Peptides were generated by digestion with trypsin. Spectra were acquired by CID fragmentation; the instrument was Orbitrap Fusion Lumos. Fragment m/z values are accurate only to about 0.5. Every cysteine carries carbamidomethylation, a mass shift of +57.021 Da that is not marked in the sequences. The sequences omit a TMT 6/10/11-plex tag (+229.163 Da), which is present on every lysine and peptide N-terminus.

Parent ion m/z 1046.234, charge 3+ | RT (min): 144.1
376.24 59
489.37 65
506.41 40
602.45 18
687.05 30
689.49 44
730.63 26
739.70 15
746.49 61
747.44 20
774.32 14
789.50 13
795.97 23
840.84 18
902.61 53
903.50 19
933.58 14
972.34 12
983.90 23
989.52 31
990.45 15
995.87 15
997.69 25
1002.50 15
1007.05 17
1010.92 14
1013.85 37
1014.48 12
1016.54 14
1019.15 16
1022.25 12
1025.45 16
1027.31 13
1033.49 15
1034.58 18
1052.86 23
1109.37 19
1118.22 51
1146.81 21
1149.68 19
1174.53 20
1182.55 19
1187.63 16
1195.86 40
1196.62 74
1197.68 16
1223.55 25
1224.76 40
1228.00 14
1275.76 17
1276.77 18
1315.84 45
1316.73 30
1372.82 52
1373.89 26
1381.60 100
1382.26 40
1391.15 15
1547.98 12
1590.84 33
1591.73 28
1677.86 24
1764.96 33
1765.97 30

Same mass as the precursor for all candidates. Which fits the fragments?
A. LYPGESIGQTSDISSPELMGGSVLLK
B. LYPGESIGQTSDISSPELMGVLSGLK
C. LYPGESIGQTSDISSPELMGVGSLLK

Chosen: C (LYPGESIGQTSDISSPELMGVGSLLK). The b and y ions that match come to 19 for A, 19 for B and 21 for C.

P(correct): 99%
Marked peaks: 376.24 -> y1 | 489.37 -> y2 | 602.45 -> y3 | 689.49 -> y4 | 746.49 -> y5 | 902.61 -> y7 | 1033.49 -> y8 | 1275.76 -> y10 | 1372.82 -> y11 | 687.05 -> y11++ | 730.63 -> y12++ | 774.32 -> y13++ | 506.41 -> b2 | 789.50 -> b5 | 989.52 -> b7 | 1590.84 -> b13 | 795.97 -> b13++ | 1677.86 -> b14 | 1764.96 -> b15 | 995.87 -> b17++ | 1052.86 -> b18++ | 1118.22 -> b19++ | 1195.86 -> b21++ | 1224.76 -> b22++ | 1381.60 -> b25++ | 1016.54 -> y8-NH3 | 1315.84 -> b24-H2O++ | 1146.81 -> y9 or b20++ | 1174.53 -> y21++ or b9 | 747.44 -> y5 isotope | 903.50 -> y7 isotope | 990.45 -> b7 isotope | 1373.89 -> y11 isotope | 1591.73 -> b13 isotope | 1765.97 -> b15 isotope